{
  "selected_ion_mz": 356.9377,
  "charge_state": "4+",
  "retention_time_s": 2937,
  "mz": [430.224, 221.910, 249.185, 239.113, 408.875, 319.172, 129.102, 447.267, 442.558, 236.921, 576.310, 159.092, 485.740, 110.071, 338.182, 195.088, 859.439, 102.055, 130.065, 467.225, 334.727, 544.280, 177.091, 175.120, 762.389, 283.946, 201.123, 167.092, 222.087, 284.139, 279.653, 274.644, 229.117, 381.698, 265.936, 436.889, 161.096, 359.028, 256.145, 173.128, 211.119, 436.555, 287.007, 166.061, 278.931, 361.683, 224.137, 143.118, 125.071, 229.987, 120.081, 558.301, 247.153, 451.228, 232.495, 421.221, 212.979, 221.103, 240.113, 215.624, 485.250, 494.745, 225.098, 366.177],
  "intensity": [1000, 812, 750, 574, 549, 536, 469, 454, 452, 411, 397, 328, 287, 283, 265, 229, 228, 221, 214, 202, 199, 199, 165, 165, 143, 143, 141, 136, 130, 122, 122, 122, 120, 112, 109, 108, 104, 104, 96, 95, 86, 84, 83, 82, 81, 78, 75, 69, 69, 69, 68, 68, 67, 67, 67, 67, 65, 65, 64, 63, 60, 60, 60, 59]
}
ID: VTHVEPWEKGSR
P(correct): 99%
Precursor mass error: +0.6 ppm | Explained intensity: 60% | Bonds covered: 10 of 11 | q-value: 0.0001 | Precursor neutral mass: 1423.722 Da
Marked peaks: y7(2+) 430.224; int TH 239.113; y10(3+) 408.875; y3 319.172; y4 447.267; y11(3+) 442.558; y5 576.310; imm W 159.092; y8-H2O(2+) 485.740; imm H 110.071; b3 338.182; y7 859.439; imm E 102.055; int THVE 467.225; y9(2+) 544.280; y1 175.120; y6 762.389; b2 201.123; int PW 284.139; y5-H2O(2+) 279.653; b5-H2O(2+) 274.644; int VE 229.117; y6(2+) 381.698; int PW-CO 256.145; a2 173.128; int TH-CO 211.119; y4(2+) 224.137; y5-H2O 558.301; y7-H2O(2+) 421.221; int TH-H2O 221.103; y4-NH3(2+) 215.624; y8(2+) 494.745; int HVE 366.177

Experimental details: Species in the dataset: Homo sapiens and Mus musculus. Peptides were produced with trypsin as the protease. These spectra were measured on Q Exactive.